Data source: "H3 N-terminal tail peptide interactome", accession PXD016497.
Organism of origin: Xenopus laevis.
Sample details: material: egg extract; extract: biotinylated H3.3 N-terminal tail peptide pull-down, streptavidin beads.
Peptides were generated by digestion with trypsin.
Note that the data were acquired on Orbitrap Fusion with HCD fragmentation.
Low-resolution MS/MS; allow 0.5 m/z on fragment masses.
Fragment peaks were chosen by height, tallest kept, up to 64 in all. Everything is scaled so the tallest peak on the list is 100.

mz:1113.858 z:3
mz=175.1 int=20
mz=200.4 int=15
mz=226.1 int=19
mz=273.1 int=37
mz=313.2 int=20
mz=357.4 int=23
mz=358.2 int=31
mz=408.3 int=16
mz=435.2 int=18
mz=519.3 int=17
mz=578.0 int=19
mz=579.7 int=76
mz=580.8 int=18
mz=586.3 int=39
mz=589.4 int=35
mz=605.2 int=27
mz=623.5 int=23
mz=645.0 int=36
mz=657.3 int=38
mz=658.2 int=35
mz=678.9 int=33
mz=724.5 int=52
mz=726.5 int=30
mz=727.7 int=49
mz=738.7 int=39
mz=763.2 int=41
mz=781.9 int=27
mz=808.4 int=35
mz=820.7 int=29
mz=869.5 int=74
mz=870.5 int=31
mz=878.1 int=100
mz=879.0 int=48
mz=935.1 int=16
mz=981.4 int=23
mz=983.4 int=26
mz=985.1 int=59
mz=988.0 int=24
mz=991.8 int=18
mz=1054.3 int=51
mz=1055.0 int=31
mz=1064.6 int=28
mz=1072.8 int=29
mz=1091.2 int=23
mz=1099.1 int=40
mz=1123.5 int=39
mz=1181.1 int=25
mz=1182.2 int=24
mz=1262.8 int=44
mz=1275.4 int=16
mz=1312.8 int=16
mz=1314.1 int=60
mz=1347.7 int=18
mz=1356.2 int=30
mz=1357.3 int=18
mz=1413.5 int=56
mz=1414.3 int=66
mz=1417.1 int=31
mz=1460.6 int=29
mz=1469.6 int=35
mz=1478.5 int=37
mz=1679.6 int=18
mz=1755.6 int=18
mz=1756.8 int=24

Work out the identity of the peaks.
175.1: y1, 586.3: y5, 657.3: y6, 869.5: y8, 435.2: y8²⁺, 983.4: y9, 878.1: y16²⁺, 623.5: y17³⁺, 985.1: y18²⁺, 1123.5: y20²⁺, 1181.1: y21²⁺, 1312.8: y23²⁺, 1356.2: y24²⁺, 1413.5: y25²⁺, 273.1: b3, 870.5: y8 isotope

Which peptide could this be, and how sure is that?
ASNLENSTYDLYTIPKDTDSQNPDAPEGKR
Confidence in the match: 99%

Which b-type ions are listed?
b3.

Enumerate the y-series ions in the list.
y1, y5, y6, y8, y9, y16, y17, y18, y20, y21, y23, y24 and y25.

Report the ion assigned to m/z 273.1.
m/z 273.1 is due to b3, that is, the first 3 residues (ASN), charge 1+.